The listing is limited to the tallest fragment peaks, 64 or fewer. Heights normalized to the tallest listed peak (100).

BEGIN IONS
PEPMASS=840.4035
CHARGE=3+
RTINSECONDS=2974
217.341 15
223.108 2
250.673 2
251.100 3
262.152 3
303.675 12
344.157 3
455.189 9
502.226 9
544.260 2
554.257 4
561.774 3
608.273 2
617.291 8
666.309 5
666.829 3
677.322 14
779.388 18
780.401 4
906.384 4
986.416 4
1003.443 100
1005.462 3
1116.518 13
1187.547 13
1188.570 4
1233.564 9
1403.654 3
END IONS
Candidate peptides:
1. YSSAKEIPDGGQVAIPNDATNESR, 0.90
Modified residues: none; Monoisotopic mass: 2518.1936 Da; Precursor error: -1.9 ppm; Explained intensity: 83%; Bonds covered: 10 of 23; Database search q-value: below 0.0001; From protein: Lipoprotein (IGS65_008920, A0AAX1K2N1); Location: 127-150; Taxon: Streptococcus mutans; Neutral mass: 2518.189 Da; Order not shown by the fragments: Y1-S2, S3-E6, P8-Q12, N17-D18, A19-E22, S23-R24
Identified fragments:
a2 223.11
b2 251.10
y2 262.15
internal PDGGQ 455.19
y9++ 502.23
b11-H2O++ 544.26
internal PDGGQV 554.26
b12-H2O++ 608.27
b12++ 617.29
b6 666.31
b13++ 666.83
y6 677.32
b7 779.39
y8 906.38
y9-NH3 986.42
y9 1003.44
y10 1116.52
y11 1187.55
b12 1233.56
b14 1403.65

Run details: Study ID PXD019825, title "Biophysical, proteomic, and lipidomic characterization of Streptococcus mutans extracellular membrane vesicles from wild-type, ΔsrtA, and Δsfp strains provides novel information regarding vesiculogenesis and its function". Biological source: Streptococcus mutans serotype C. Recorded for this sample: material: cytoplasmic membrane; medium: Terleckyj defined medium; genotype: wild type. The proteins were cleaved with trypsin. The data come from Q Exactive HF.